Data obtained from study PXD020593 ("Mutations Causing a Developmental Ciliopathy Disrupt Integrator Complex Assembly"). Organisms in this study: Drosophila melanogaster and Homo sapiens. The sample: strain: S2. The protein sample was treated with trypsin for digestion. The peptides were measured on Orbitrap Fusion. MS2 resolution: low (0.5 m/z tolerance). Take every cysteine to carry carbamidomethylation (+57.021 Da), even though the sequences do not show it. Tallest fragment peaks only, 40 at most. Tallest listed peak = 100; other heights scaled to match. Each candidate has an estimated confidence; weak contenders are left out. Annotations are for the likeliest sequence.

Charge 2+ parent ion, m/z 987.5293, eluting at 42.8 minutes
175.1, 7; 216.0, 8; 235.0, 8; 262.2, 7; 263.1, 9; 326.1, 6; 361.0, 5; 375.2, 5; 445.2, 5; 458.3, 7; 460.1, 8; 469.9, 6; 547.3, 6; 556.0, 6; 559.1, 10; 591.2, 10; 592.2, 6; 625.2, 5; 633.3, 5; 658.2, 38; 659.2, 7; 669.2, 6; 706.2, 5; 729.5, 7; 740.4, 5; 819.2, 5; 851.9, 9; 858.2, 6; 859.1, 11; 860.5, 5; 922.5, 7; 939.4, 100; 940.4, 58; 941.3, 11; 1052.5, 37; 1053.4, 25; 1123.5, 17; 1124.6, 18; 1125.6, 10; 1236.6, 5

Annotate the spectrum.
939.4  y8
940.4  y8 isotope
658.2  y5
1052.5  y9
1053.4  y9 isotope
1123.5  y10
591.2  b5
263.1  b2
235.0  a2
460.1  b4-H2O
262.2  y2
659.2  y5 isotope
175.1  y1
729.5  y6
1236.6  y11
375.2  y3

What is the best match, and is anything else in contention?
- DFSQLM(+15.99)LALPLAPWISR | confident

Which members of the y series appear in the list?
y1, y2, y3, y5, y6, y8, y9, y10 and y11.